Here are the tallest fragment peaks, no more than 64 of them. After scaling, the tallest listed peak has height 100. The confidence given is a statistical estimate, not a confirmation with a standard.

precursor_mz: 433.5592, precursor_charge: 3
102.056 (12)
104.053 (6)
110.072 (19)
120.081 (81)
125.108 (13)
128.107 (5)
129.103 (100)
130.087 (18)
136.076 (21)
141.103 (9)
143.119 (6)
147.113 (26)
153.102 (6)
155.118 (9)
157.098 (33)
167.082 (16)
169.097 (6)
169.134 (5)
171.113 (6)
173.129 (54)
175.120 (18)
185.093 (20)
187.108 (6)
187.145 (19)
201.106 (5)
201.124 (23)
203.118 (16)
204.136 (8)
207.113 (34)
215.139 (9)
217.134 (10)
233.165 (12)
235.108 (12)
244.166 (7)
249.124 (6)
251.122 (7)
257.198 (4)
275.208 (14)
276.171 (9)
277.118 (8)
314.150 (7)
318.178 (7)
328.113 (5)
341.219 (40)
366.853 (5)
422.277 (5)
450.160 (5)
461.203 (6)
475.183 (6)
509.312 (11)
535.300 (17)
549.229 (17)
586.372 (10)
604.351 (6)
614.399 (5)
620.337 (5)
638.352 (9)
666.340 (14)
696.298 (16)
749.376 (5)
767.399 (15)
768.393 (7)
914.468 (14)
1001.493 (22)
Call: LSPSFEESFKK (0.99)
Mods: none | Chemical formula: C60H91N13O19 | Calculated mass: 1297.6554 Da | Mass error: +0.3 ppm | Intensity explained: 44% | Backbone bonds with an ion: 9 of 10 | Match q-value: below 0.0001 | Source protein: Clustered mitochondria protein homolog (clu1, Q7RY84) | Taxon: Neurospora crassa
Interpreted peaks: [(147.113, "y1"), (275.208, "y2"), (422.277, "y3"), (509.312, "y4"), (638.352, "y5"), (767.399, "y6"), (914.468, "y7"), (1001.493, "y8"), (366.853, "y9 3+"), (201.124, "b2"), (129.103, "y1-H2O"), (130.087, "y1-NH3"), (257.198, "y2-H2O"), (620.337, "y5-H2O"), (173.129, "a2"), (461.203, "internal PSFE"), (102.056, "immonium E"), (120.081, "immonium F")]

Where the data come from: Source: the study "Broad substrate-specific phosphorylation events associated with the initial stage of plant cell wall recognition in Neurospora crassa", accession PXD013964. Sample species: Neurospora crassa. Experimental condition: strain: FGSC 2489; genotype: wild type; medium: Vogel's salts, pre-grown on 2% sucrose; treatment: D-xylose; dose: 2 mM; time: 2 minute. The digesting enzyme was trypsin. The instrument in this experiment was Q Exactive.